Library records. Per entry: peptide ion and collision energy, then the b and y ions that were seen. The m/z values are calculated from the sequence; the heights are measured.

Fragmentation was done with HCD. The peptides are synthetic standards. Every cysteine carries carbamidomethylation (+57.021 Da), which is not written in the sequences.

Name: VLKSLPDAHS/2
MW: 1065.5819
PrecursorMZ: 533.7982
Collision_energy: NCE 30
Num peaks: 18
106.050 8 y1
213.160 25 b2
243.109 27 y2
314.146 40 y3
341.255 7 b3
427.722 100 y8++
428.287 11 b4
429.173 4 y4
481.277 13 b9++
484.264 33 y9++
526.226 77 y5
541.371 12 b5
639.310 28 y6
726.342 92 y7
753.451 8 b7
824.488 12 b8
854.437 62 y8
967.521 5 y9

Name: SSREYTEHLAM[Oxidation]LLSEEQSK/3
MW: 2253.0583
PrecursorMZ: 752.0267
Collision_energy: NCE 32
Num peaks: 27
147.113 14 y1
234.145 23 y2
362.203 6 y3
491.246 10 y4
495.717 100 b8++
552.259 35 b9++
587.778 47 b10++
620.289 8 y5
623.278 3 b5
661.296 58 b11++
707.321 35 y6
717.838 20 b12++
724.326 9 b6
774.380 9 b13++
817.896 3 b14++
820.405 26 y7
853.369 67 b7
933.489 19 y8
946.938 4 b16++
962.454 5 y16++
990.428 34 b8
1080.524 10 y9
1103.512 5 b9
1151.561 11 y10
1174.549 7 b10
1264.645 5 y11
1401.704 4 y12

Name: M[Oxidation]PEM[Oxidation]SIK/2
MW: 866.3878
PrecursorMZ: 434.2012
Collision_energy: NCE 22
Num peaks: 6
147.113 54 y1
245.095 15 b2
360.683 38 y6++
494.264 23 y4
623.307 31 y5
720.360 100 y6

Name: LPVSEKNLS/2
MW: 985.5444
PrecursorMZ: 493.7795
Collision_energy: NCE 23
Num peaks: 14
106.050 3 y1
211.144 14 b2
219.134 19 y2
310.213 8 b3
384.716 7 b7++
388.711 4 y7++
437.237 100 y8++
441.258 21 b8++
590.314 5 y5
654.382 2 b6
677.346 23 y6
776.415 28 y7
873.468 15 y8
881.509 7 b8

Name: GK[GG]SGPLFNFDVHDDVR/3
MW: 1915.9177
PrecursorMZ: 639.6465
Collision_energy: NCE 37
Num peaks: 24
175.119 15 y1
271.140 25 b5++
274.187 100 y2
300.167 13 b2
321.154 11 y5++
370.688 4 y6++
387.199 7 b3
389.214 15 y3
428.201 3 y7++
444.220 2 b4
501.736 2 y8++
504.241 15 y4
558.757 4 y9++
632.291 6 y10++
641.300 30 y5
654.357 4 b6
737.360 3 y12++
740.369 36 y6
801.425 3 b7
855.396 27 y7
1002.464 26 y8
1116.507 34 y9
1263.575 25 y10
1376.659 7 y11

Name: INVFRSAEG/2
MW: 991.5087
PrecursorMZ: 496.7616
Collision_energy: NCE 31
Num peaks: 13
205.082 3 y2
228.134 70 b2
327.203 7 b3
383.198 1 y7++
440.220 1 y8++
459.246 1 b8++
519.252 17 y5
630.372 3 b5
666.321 71 y6
717.404 2 b6
765.389 100 y7
788.441 9 b7
879.432 80 y8

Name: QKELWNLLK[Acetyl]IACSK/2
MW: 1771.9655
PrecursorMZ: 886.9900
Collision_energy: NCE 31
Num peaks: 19
147.113 14 y1
234.145 38 y2
257.161 13 b2
386.203 43 b3
394.175 60 y3
465.213 100 y4
499.287 8 b4
578.297 74 y5
685.367 15 b5
748.402 81 y6
822.961 21 y13++
861.486 74 y7
974.570 35 y8
1025.578 7 b8
1088.613 93 y9
1195.683 5 b9
1274.693 96 y10
1387.777 40 y11
1516.819 44 y12

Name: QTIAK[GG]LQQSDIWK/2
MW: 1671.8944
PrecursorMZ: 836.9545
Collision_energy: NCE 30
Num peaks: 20
147.113 25 y1
230.114 33 b2
333.192 71 y2
343.198 15 b3
414.235 13 b4
446.276 18 y3
561.303 12 y4
630.341 7 y9++
648.335 35 y5
656.373 7 b5
665.859 16 y10++
722.401 9 y11++
769.457 7 b6
776.394 33 y6
897.515 5 b7
904.452 55 y7
1017.536 100 y8
1259.674 31 y9
1330.711 48 y10
1443.795 14 y11

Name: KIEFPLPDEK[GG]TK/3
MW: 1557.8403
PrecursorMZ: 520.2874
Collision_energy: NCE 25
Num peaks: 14
248.160 2 y2
308.179 27 b5++
364.721 1 b6++
371.229 2 b3
416.214 99 y6++
490.298 4 y3
518.297 66 b4
521.282 2 y8++
594.817 2 y9++
615.350 27 b5
619.341 7 y4
728.434 42 b6
734.368 13 y5
831.421 100 y6

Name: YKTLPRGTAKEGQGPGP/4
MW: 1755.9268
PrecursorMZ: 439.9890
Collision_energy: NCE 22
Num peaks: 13
116.071 43 y1
173.092 14 y2
270.145 3 y3
292.166 8 b2
327.166 1 y4
477.597 1 b13+++
494.782 3 b9++
496.604 12 b14+++
528.955 15 b15+++
547.962 100 b16+++
626.326 2 y13++
651.862 2 b12++
744.402 3 b14++

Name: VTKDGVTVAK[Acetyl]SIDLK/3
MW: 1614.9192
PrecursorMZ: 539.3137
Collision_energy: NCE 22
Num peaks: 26
147.113 12 y1
201.123 13 b2
260.197 22 y2
351.195 17 b7++
373.226 11 y6++
375.224 14 y3
400.729 22 b8++
408.745 45 y7++
436.248 17 b9++
458.279 31 y8++
488.308 11 y4
501.267 7 b5
508.803 11 y9++
521.301 18 b10++
564.817 4 b11++
575.340 58 y5
600.335 19 b6
678.872 14 b13++
701.383 46 b7
708.409 24 y13++
745.445 66 y6
758.933 24 y14++
800.451 25 b8
816.483 100 y7
871.488 12 b9
915.551 15 y8

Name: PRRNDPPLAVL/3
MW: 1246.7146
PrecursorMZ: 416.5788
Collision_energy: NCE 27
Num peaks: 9
132.102 32 y1
231.170 5 y2
320.170 17 b5++
368.696 3 b6++
410.262 3 b3
473.764 14 b8++
509.283 100 b9++
558.817 49 b10++
639.332 50 b5

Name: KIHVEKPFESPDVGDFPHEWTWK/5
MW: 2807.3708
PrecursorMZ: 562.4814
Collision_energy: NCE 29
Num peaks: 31
127.087 2 b3+++
147.113 25 y1
242.186 4 b2
333.192 11 y2
368.229 4 b6++
379.245 12 b3
431.571 6 b11+++
434.240 8 y3
443.714 22 y6++
469.914 9 b12+++
478.314 6 b4
490.290 4 b8++
492.240 60 y7++
538.584 27 y13+++
554.811 9 b9++
565.775 26 y8++
598.327 41 b10++
607.356 7 b5
620.319 15 y4
623.288 13 y9++
651.799 96 y10++
687.346 8 b18+++
701.333 29 y11++
704.367 100 b12++
730.360 7 b19+++
749.362 12 y5
758.846 18 y12++
807.373 13 y13++
886.421 11 y6
983.473 32 y7
1130.542 3 y8